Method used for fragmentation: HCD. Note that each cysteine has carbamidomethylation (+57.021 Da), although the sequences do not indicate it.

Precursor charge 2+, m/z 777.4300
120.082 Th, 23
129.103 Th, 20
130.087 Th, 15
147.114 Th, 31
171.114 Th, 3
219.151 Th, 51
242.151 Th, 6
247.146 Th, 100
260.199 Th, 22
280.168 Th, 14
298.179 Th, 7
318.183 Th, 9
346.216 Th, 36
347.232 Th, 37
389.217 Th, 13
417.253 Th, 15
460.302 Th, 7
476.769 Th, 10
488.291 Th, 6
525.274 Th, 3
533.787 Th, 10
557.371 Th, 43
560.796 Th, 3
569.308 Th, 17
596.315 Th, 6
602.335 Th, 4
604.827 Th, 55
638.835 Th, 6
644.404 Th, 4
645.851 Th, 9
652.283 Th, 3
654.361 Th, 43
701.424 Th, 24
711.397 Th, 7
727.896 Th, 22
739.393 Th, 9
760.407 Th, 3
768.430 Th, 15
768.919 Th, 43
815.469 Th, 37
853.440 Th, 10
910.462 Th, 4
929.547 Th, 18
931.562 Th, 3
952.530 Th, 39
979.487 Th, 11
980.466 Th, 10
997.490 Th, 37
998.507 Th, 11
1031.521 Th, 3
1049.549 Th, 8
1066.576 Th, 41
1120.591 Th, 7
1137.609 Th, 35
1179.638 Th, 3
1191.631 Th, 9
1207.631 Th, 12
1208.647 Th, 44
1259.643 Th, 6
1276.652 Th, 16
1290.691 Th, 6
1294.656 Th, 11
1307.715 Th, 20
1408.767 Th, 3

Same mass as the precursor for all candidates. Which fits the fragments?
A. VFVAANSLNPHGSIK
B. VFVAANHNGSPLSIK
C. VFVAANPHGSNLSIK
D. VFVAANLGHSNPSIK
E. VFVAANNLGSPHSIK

The answer is B, VFVAANHNGSPLSIK. Matched b and y ions stand at 21 for A, 29 for B, 21 for C, 21 for D and 21 for E.

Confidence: 0.99
Assignments:
147.114 y1
260.199 y2
347.232 y3
557.371 y5
644.404 y6
701.424 y7
815.469 y8
952.530 y9
476.769 y9^2+
1066.576 y10
533.787 y10^2+
1137.609 y11
569.308 y11^2+
1208.647 y12
604.827 y12^2+
1307.715 y13
654.361 y13^2+
727.896 y14^2+
247.146 b2
346.216 b3
417.253 b4
488.291 b5
602.335 b6
739.393 b7
853.440 b8
910.462 b9
997.490 b10
1207.631 b12
1294.656 b13
129.103 y1-H2O
130.087 y1-NH3
1049.549 y10-NH3
525.274 y10-NH3^2+
1120.591 y11-NH3
560.796 y11-NH3^2+
1191.631 y12-NH3
596.315 y12-NH3^2+
1290.691 y13-NH3
645.851 y13-NH3^2+
979.487 b10-H2O
980.466 b10-NH3
1276.652 b13-H2O
638.835 b13-H2O^2+
219.151 a2
711.397 a7
1179.638 a12
768.430 p-H2O^2+
768.919 p-NH3^2+
171.114 int(VA)
242.151 int(VAA)
280.168 int(SPL-H2O)
298.179 int(SPL)
318.183 int(FVA)
120.082 immonium F